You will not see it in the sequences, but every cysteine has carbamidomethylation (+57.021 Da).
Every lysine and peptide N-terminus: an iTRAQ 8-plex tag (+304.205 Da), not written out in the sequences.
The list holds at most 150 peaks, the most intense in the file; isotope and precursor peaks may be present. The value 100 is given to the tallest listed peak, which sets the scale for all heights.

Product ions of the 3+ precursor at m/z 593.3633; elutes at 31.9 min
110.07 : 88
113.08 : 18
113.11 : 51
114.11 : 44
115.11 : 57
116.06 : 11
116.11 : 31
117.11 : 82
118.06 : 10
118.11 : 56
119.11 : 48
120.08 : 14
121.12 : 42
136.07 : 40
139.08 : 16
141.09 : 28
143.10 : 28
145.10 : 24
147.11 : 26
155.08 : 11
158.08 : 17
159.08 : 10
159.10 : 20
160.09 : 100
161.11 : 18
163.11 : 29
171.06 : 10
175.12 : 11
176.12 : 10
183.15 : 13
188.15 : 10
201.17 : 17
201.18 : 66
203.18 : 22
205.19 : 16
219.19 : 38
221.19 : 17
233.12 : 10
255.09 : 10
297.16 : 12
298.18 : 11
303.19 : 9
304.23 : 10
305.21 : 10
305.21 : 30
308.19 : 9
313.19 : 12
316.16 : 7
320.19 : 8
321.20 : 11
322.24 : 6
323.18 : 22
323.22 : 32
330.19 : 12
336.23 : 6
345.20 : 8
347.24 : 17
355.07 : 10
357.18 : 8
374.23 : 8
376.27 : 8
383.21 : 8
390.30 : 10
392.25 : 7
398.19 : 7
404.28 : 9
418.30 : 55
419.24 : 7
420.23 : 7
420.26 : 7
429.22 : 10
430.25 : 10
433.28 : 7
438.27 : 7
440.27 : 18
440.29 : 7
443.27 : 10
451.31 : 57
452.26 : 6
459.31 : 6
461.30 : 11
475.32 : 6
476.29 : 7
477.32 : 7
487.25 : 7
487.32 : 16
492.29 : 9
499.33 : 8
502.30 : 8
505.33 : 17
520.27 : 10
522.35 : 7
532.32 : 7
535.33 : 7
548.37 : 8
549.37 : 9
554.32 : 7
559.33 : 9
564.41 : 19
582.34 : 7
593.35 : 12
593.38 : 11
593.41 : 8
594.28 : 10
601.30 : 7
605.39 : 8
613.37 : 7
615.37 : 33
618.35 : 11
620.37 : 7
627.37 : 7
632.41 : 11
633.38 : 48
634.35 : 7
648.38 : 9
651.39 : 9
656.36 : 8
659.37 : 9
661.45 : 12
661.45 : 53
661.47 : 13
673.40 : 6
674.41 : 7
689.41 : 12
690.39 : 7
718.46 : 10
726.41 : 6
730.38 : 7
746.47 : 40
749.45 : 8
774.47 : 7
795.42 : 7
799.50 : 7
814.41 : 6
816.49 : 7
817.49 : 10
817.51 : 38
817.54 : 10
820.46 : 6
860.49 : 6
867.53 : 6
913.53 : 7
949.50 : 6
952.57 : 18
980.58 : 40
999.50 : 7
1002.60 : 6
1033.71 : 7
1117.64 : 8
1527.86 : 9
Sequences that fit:
1. LSQLAYHPLK | 99%
Calculated monoisotopic mass: 1777.0712 Da
Error: -1.7 ppm
Explained intensity: 41%
Bond coverage: 9 of 9
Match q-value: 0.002
From protein: Protein Niban 2 (Niban2, Q8R1F1)
Residues: 392-401
Precursor neutral mass: 1777.068 Da
What each peak is: immonium H = 110.07; reporter = 113.11; reporter = 114.11; reporter = 115.11; reporter = 116.11; reporter = 117.11; reporter = 118.11; reporter = 119.11; reporter = 121.12; immonium Y = 136.07; intact tag = 305.21; a_1 = 390.30; b_1 = 418.30; y_1 = 451.31; b_2-H2O = 487.32; b_2 = 505.33; y_2 = 564.41; a_3 = 605.39; b_3-H2O = 615.37; b_3 = 633.38; y_3 = 661.45; b_4 = 746.47; b_5-H2O = 799.50; b_5 = 817.51; b_6 = 980.58; b_7 = 1117.64

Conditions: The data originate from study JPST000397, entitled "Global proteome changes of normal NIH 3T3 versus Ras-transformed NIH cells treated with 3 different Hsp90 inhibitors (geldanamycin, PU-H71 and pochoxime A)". Species sampled: Mus musculus. Conditions of this sample: material: cultured fibroblast cells; time: 24 h treatment; medium: DMEM with 10% fetal bovine serum; mixed in run: normal NIH-3T3 and Ras-transformed NIH-3T3 cells treated with vehicle (DMSO), geldanamycin, PU-H71 or pochoxime A. Cleavage enzyme: trypsin. The instrument used was TripleTOF 5600.